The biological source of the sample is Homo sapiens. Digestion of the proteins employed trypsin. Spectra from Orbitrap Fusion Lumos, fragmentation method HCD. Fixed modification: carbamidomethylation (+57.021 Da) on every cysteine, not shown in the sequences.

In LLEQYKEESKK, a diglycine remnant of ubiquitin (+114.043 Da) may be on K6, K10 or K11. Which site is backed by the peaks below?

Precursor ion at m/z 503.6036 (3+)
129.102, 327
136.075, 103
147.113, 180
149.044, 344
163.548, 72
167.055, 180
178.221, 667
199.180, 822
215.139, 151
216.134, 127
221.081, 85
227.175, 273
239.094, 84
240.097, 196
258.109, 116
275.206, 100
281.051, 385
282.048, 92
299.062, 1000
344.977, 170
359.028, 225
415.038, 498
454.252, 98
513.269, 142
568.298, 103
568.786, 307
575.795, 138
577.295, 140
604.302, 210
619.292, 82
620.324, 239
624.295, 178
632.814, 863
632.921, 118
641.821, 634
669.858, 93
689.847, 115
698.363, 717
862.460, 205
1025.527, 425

Ion evidence (y2 at 275.206 and y5 at 620.324) fits K6, not K10. y1 at 147.113, y2 at 275.206 and y5 at 620.324 can be matched with the modification on K6, but not with it on K11. The answer is K6, corresponding to LLEQYK[+114.0429]EESKK.

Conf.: confident
Annotation: 129.102 y1-H2O; 136.075 imm Y; 147.113 y1; 199.180 a2; 216.134 internal-SK; 227.175 b2; 240.097 internal-EQ-H2O; 258.109 internal-EQ; 275.206 y2; 513.269 y7++; 568.298 y8-H2O++; 568.786 y8-NH3++; 577.295 y8++; 620.324 y5; 632.814 y9-H2O++; 641.821 y9++; 689.847 y10-NH3++; 698.363 y10++; 862.460 y6; 1025.527 y7